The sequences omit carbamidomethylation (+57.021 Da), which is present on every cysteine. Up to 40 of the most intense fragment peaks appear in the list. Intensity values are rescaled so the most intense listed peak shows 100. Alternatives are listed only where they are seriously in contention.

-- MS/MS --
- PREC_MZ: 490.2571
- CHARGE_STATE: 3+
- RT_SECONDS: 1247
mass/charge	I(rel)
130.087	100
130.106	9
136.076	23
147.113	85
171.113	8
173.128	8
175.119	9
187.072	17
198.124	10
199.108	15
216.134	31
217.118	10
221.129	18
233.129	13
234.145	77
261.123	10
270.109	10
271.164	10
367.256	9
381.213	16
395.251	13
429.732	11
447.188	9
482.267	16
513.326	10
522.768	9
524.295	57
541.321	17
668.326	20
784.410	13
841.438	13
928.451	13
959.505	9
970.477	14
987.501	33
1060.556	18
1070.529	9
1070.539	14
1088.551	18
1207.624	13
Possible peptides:
1. RRVEPYGETFSK, probability 0.99
PTMs: none; Chemical formula: C65H101N19O20; Intensity explained: 84%; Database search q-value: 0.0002; Species: Equus caballus; Observed mass: 1467.749 Da
Identified fragments: 130.087 (y1-17), 136.076 (Imm-Y), 147.113 (y1), 187.072 (int GE), 216.134 (y2-18), 217.118 (y2-17), 233.129 (int PY-28), 234.145 (y2), 261.123 (int PY), 271.164 (b4^2), 381.213 (y3), 395.251 (b3-17), 429.732 (b7^2), 447.188 (int EPYG), 482.267 (y4), 513.326 (a4), 524.295 (b4-17), 541.321 (b4), 668.326 (y6), 784.410 (b6-17), 841.438 (b7-17), 928.451 (y8), 959.505 (a8), 970.477 (b8-17), 987.501 (b8), 1060.556 (a9), 1070.539 (b9-18), 1088.551 (b9)

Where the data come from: Species of origin: Equus caballus. The sample: material: synovial fluid; health: osteochondrosis; extract: ProteoMiner low-abundance protein enrichment, on-bead tryptic digest. Proteolytic enzyme: trypsin. The instrument used was Q Exactive.